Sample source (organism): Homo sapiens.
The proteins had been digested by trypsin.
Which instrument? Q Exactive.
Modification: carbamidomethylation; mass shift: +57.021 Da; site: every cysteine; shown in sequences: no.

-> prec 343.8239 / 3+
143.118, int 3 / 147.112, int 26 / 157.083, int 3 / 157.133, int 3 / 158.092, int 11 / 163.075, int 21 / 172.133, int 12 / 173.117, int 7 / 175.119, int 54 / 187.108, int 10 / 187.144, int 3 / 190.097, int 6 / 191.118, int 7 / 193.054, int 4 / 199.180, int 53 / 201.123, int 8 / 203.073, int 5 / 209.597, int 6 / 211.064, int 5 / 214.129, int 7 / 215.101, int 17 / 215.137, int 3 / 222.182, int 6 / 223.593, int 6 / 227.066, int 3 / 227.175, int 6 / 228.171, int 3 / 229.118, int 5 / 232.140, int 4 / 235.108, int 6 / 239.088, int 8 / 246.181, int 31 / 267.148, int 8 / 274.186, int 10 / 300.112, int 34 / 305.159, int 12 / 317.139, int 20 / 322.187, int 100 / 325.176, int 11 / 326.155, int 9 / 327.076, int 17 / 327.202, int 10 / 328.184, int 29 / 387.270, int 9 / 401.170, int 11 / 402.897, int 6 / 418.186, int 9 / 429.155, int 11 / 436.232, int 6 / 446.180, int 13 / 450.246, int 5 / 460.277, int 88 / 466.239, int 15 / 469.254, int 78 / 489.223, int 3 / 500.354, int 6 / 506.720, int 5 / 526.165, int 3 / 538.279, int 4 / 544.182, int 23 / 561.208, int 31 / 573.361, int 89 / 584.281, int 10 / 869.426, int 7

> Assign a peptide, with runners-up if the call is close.
CREN(deam)FFR
Posterior probability: 99%

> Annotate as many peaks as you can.
y1-NH3 158.092, y1 175.119, b3++ 223.593, b2-NH3 300.112, y2-NH3 305.159, b2 317.139, y2 322.187, a3 418.186, b3-NH3 429.155, b3 446.180, y3 469.254, b4-NH3 544.182, b4 561.208, y4 584.281, y6 869.426